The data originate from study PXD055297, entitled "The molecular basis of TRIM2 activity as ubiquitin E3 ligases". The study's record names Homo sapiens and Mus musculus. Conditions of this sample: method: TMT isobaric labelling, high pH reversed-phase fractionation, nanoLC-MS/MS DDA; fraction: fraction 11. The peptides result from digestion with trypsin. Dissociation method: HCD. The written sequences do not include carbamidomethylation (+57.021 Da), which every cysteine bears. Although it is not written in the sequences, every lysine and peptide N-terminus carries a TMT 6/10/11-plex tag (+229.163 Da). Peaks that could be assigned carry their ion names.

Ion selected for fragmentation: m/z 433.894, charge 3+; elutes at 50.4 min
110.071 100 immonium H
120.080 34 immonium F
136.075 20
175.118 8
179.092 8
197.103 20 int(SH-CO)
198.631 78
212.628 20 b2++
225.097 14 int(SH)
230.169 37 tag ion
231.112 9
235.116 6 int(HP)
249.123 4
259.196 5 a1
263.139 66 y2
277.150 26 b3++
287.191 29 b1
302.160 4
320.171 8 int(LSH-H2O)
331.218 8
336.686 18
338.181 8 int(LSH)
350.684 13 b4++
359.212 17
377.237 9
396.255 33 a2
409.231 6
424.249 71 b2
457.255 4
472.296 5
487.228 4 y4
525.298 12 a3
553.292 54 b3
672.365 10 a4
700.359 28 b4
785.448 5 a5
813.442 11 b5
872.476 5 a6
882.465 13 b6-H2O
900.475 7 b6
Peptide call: GHEFLSHPF, probability 0.99
Modifications: only the fixed ones
Formula: C59[13C]4H87N14[15N]O15
Calculated mass: 1298.6611 Da
Cleavages seen: 7 of 8
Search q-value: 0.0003
Neutral mass: 1298.660 Da
Peptide ends: one end was not made by the enzyme
Residues whose order the peaks leave open: P8-F9